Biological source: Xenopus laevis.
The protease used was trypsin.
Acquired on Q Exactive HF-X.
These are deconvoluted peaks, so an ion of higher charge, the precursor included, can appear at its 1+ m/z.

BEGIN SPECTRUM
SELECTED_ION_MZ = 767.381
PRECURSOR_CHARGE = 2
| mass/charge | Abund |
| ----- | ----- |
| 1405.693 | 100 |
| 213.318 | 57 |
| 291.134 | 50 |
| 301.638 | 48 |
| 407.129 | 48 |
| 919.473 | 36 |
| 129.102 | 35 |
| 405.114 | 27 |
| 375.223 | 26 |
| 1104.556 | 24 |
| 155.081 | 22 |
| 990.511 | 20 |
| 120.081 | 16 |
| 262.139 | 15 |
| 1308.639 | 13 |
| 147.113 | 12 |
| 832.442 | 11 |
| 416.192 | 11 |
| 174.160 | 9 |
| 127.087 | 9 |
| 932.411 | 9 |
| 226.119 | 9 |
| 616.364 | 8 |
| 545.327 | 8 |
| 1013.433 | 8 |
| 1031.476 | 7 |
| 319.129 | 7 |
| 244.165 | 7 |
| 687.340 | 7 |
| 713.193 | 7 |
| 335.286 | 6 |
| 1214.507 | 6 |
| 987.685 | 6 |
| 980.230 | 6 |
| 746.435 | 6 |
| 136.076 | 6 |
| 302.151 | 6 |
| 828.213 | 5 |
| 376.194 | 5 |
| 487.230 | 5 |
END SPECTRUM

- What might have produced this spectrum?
  GAPGFNASTDAAVLDK
Confidence in the match: confident

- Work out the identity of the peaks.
  y1 at 147.113 | y2 at 262.139 | y3 at 375.223 | y5 at 545.327 | y6 at 616.364 | y8 at 832.442 | y9 at 919.473 | y10 at 990.511 | y11 at 1104.556 | y13 at 1308.639 | y14 at 1405.693 | b3 at 226.119 | y1-H2O at 129.102 | int PG-CO at 127.087 | int PG at 155.081 | int PGF at 302.151 | int PGFN at 416.192 | int PGFNA at 487.230 | Imm-F at 120.081